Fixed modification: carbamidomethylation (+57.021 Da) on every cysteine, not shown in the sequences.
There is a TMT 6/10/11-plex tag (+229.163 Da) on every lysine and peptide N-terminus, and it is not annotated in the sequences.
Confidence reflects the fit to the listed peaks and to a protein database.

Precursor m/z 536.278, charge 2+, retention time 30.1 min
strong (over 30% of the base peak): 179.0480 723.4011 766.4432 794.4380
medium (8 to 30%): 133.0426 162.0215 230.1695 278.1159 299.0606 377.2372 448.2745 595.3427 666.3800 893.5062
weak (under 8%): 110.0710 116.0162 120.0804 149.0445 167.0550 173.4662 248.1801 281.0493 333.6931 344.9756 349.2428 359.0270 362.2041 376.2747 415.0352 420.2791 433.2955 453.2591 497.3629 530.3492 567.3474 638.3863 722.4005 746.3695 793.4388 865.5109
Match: FAFAGAVC - 99%
Theoretical neutral mass: 1070.5422 Da | Matched intensity: 81% | Bond coverage: 7 of 7 | Protein: Putative mitochondrial phosphate carrier protein (CTHT_0005820, G0RY88) | Position in protein: 18-25 | Protein's organism: Chaetomium thermophilum | Neutral mass: 1070.541 Da | Cleavage: one end was not made by the enzyme
Fragment assignments: 120.0804 [imm F]; 133.0426 [imm C(cam)]; 179.0480 [y1]; 230.1695 [cleaved tag]; 278.1159 [y2]; 349.2428 [a1]; 377.2372 [b1]; 420.2791 [a2]; 448.2745 [b2]; 567.3474 [a3]; 595.3427 [b3]; 638.3863 [a4]; 666.3800 [b4]; 723.4011 [b5]; 766.4432 [a6]; 794.4380 [b6]; 865.5109 [a7]; 893.5062 [b7]

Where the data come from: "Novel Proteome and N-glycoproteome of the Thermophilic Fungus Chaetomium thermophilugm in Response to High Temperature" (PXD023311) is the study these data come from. Sample organism: Thermochaetoides thermophila. The sample: strain: CGMCC 3.17990; material: mycelium; medium: CCM medium; time: 3 days growth; temperature: 30, 50 and 55 °C mixed in one TMT set; fraction: 18. enzyme=trypsin. Acquisition details: instrument Q Exactive Plus, fragmentation HCD.